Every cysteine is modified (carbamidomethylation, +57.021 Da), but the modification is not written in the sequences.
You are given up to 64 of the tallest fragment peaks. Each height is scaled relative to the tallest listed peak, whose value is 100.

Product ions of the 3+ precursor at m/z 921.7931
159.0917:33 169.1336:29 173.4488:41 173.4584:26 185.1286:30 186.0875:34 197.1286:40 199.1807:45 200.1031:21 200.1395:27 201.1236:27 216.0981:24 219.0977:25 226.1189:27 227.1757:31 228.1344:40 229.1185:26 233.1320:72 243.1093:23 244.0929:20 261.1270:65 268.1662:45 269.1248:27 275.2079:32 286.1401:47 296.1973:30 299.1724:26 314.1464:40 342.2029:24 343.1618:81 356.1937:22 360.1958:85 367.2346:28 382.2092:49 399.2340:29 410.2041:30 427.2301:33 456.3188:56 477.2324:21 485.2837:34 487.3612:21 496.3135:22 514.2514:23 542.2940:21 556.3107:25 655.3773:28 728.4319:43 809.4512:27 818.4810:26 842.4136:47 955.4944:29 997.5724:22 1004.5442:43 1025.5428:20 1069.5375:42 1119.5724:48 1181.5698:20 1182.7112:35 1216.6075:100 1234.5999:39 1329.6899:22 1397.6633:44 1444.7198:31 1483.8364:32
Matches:
  AGANIINDIWGLQYDN[Deamidated]GEMAELVKK	strong
Modifications: deamidation on N16 | Elemental formula: C122H191N31O40S | Mass error: -0.4 ppm | Protein: Dihydropteroate synthase (folP, D5RF44) | Order not fixed by the main ion series: A1-A3, I6-Q13, G17-E18, M19-E21, L22-V23
Matched peaks:
159.0917 33 W immonium
169.1336 29 n/a
173.4488 41 n/a
173.4584 26 n/a
185.1286 30 n/a
186.0875 34 n/a
197.1286 40 n/a
199.1807 45 n/a
200.1031 21 b3
200.1395 27 n/a
201.1236 27 n/a
216.0981 24 n/a
219.0977 25 n/a
226.1189 27 n/a
227.1757 31 n/a
228.1344 40 n/a
229.1185 26 n/a
233.1320 72 n/a
243.1093 23 int GAN
244.0929 20 n/a
261.1270 65 n/a
268.1662 45 n/a
269.1248 27 n/a
275.2079 32 y2
286.1401 47 n/a
296.1973 30 n/a
299.1724 26 int ANI
314.1464 40 b4
342.2029 24 int ELV
343.1618 81 int IND
356.1937 22 int GANI
360.1958 85 n/a
367.2346 28 n/a
382.2092 49 n/a
399.2340 29 a5
410.2041 30 b5-17
427.2301 33 b5
456.3188 56 n/a
477.2324 21 n/a
485.2837 34 n/a
487.3612 21 y4
496.3135 22 n/a
514.2514 23 n/a
542.2940 21 n/a
556.3107 25 n/a
655.3773 28 n/a
728.4319 43 n/a
809.4512 27 n/a
818.4810 26 y7
842.4136 47 n/a
955.4944 29 n/a
997.5724 22 n/a
1004.5442 43 y9
1025.5428 20 n/a
1069.5375 42 n/a
1119.5724 48 y10
1181.5698 20 n/a
1182.7112 35 n/a
1216.6075 100 n/a
1234.5999 39 y11
1329.6899 22 n/a
1397.6633 44 y12
1444.7198 31 n/a
1483.8364 32 n/a

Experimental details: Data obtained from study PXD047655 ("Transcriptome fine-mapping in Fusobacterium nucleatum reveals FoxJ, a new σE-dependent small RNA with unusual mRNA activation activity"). Source organism: Fusobacterium nucleatum subsp. nucleatum ATCC 23726. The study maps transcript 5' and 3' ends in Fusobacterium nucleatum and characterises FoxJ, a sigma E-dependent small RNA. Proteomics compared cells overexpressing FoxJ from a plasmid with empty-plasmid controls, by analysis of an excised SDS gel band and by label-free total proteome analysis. Experimental condition: strain: ATCC 23726; material: cells; genome: NZ_CP028109.1. Protein digestion was performed with trypsin. Run on Orbitrap Fusion, fragmented with HCD.